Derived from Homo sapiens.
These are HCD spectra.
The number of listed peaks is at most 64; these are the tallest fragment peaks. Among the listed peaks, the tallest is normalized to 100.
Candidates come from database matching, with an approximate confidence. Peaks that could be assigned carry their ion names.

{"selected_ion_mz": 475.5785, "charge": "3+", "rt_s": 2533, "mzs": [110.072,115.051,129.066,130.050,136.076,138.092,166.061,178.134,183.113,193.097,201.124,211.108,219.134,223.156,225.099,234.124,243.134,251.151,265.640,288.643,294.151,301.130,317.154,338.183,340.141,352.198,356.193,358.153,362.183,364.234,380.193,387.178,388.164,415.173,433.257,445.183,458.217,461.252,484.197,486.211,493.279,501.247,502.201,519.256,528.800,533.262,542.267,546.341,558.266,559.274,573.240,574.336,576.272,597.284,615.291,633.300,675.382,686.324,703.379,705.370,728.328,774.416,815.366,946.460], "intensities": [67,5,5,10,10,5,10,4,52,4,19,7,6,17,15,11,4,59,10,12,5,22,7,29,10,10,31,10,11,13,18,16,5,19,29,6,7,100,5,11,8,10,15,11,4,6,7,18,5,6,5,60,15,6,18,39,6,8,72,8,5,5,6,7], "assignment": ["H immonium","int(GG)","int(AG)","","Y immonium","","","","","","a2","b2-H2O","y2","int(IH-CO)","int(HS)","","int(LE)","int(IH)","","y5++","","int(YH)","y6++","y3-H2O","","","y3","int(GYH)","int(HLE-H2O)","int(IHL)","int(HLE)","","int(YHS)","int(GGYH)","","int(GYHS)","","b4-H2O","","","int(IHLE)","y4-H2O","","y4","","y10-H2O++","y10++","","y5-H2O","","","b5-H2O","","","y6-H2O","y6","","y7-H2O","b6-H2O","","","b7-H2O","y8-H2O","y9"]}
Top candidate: EVIHLEAGGYHSL [confident]
Error: +2.9 ppm; Intensity explained: 73%; Protein: Alsin (ALS2, Q96Q42); Position in protein: 560-572; Taxon: Homo sapiens; Neutral mass: 1423.714 Da